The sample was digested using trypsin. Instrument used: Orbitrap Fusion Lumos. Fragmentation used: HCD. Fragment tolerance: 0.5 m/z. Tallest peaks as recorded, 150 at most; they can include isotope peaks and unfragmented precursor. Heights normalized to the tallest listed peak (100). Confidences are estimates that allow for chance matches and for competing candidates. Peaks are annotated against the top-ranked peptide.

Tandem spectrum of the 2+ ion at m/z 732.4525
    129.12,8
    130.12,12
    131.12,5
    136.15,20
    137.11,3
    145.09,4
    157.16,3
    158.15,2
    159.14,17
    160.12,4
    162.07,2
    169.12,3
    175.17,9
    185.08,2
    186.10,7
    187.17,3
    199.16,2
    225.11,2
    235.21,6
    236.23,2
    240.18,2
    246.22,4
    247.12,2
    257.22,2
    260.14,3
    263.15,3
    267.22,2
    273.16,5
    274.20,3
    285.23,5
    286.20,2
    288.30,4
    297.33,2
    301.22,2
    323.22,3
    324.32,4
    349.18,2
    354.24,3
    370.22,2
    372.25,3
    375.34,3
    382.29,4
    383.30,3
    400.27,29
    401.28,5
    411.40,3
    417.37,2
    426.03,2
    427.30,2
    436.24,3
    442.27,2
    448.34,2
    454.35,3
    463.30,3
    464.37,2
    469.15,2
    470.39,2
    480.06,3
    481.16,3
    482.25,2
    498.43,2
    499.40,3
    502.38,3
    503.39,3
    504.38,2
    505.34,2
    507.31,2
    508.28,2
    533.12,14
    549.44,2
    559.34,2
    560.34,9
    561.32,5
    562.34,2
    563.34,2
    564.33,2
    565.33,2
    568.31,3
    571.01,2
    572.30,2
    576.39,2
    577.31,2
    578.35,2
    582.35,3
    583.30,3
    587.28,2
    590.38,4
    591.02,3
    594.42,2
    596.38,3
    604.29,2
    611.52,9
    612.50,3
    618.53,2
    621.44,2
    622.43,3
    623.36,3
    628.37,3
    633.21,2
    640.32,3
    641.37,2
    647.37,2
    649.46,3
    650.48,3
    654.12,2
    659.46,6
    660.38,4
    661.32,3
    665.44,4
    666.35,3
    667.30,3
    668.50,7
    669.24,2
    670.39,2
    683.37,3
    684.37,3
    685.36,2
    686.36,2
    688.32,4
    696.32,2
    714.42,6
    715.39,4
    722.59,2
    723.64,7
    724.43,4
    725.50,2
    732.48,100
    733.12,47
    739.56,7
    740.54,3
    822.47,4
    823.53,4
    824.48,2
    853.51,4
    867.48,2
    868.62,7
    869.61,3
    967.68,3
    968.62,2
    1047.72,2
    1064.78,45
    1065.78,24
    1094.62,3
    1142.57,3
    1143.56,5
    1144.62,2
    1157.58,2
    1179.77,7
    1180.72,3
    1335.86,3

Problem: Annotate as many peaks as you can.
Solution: 175.17 is y1 +R | 288.30 is y2 +L | 611.52 is y5 +PLI | 739.56 is y6 +K | 868.62 is y7 +E | 967.68 is y8 +V | 1064.78 is y9 +P | 533.12 is y9^2+ | 1179.77 is y10 +D | 590.38 is y10^2+ | 1335.86 is y12 +GV | 668.50 is y12^2+ | 186.10 is b2 +KG | 285.23 is b3 +V | 400.27 is b4 +D | 596.38 is b6 +PV | 853.51 is b8 +EK | 157.16 is y1-H2O | 594.42 is y5-NH3 | 722.59 is y6-NH3 | 1047.72 is y9-NH3 | 659.46 is y12-H2O^2+ | 169.12 is b2-NH3 | 267.22 is b3-H2O | 382.29 is b4-H2O | 578.35 is b6-H2O | 257.22 is a3 | 372.25 is a4 | 723.64 is precursor-H2O^2+ | 612.50 is y5 M+1 | 740.54 is y6 M+1 | 869.61 is y7 M+1 | 968.62 is y8 M+1 | 1065.78 is y9 M+1 | 1180.72 is y10 M+1

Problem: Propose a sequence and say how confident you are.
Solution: KGVDPVEKPLILR
P(correct): 0.99

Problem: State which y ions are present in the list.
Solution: y1, y2, y5, y6, y7, y8, y9, y10 and y12.

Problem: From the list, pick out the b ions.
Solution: b2, b3, b4, b6 and b8.

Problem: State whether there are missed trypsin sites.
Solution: 1, on the C-terminal side of K1.